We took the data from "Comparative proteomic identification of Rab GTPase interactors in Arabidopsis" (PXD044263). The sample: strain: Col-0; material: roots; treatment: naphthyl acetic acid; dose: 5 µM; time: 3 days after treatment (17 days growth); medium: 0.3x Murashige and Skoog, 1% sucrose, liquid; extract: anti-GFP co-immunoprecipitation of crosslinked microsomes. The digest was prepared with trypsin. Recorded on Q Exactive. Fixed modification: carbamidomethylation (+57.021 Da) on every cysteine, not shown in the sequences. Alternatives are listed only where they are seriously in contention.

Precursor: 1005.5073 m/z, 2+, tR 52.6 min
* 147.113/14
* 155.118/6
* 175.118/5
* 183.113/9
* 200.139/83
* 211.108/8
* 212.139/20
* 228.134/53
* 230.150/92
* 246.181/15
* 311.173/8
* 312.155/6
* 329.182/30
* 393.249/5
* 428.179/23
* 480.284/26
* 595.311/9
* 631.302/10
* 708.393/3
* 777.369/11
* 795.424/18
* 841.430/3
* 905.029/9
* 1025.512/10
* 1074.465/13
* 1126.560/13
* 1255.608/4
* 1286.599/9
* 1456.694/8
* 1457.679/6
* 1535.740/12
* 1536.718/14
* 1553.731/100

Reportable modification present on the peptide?
No modification to report.

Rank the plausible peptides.
1. NITKPSNETTESLDSFVK - confident

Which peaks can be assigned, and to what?
- y1, 147.113
- a2, 200.139
- b2-NH3, 211.108
- int TK-H2O, 212.139
- b2, 228.134
- int TK, 230.150
- y2, 246.181
- b3-H2O, 311.173
- b3-NH3, 312.155
- b3, 329.182
- y3, 393.249
- int PSNE, 428.179
- y4, 480.284
- y5, 595.311
- y6, 708.393
- y14++, 777.369
- y7, 795.424
- y9, 1025.512
- y10, 1126.560
- y11, 1255.608
- y14-NH3, 1536.718
- y14, 1553.731

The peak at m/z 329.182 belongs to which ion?
mz=329.182; ion=b3; description=the first 3 residues (NIT), charge 1+